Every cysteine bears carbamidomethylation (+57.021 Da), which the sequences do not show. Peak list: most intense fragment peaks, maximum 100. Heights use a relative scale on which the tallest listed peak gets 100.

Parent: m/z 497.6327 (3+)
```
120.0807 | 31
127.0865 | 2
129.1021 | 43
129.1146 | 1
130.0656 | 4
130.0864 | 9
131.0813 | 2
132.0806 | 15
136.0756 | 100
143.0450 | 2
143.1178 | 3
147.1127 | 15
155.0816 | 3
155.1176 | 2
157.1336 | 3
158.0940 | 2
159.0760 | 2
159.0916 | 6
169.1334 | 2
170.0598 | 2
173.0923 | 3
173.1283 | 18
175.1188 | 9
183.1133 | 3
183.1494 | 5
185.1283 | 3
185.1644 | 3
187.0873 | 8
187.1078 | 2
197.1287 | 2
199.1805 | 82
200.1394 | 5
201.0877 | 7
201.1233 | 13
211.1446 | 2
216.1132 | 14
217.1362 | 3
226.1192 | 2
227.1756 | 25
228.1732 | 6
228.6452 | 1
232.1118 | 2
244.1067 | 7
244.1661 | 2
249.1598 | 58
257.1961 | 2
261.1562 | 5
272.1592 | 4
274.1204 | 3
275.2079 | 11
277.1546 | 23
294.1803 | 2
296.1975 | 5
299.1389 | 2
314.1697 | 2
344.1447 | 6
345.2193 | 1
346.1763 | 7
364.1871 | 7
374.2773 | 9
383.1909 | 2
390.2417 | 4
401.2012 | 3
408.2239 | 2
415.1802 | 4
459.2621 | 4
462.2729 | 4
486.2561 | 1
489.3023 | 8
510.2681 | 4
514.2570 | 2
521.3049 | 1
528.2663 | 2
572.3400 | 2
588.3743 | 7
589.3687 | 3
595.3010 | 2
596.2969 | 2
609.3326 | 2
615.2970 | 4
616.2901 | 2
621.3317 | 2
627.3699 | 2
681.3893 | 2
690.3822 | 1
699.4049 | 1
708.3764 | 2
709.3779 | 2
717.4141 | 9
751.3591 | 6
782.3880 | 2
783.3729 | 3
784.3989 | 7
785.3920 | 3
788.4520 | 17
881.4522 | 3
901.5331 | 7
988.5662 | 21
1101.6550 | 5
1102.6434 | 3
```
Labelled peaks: 147.1127: y1 +K; 275.2079: y2 +K; 374.2773: y3 +V; 489.3023: y4 +D; 588.3743: y5 +V; 717.4141: y6 +E; 788.4520: y7 +A; 901.5331: y8 +L; 988.5662: y9 +S; 1101.6550: y10 +L; 227.1756: b2 +II; 390.2417: b3 +Y; 129.1021: y1-H2O; 130.0864: y1-NH3; 257.1961: y2-H2O; 699.4049: y6-H2O; 572.3400: b5-H2O; 199.1805: a2; 157.1336: int. LA-CO; 173.0923: int. AE-CO; 173.1283: int. LS-CO; 183.1133: int. LS-H2O; 185.1283: int. LA; 201.0877: int. AE; 201.1233: int. LS; 249.1598: int. IY-CO; 272.1592: int. SLA; 277.1546: int. IY; 314.1697: int. LAE; 344.1447: int. EVD; 346.1763: int. YLS-H2O; 364.1871: int. YLS; 401.2012: int. SLAE; 415.1802: int. AEVD; 136.0756: imm Y
Proposed peptides:
  IIYLSLAEVDVKK	99%
Elemental formula: C70H119N15O20 | Monoisotopic mass: 1489.8756 Da | Cleavages seen: 11 of 12 | Observed mass: 1489.876 Da

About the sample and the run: Peptides were generated by digestion with trypsin. The instrument was Q Exactive HF, and the fragmentation method was HCD.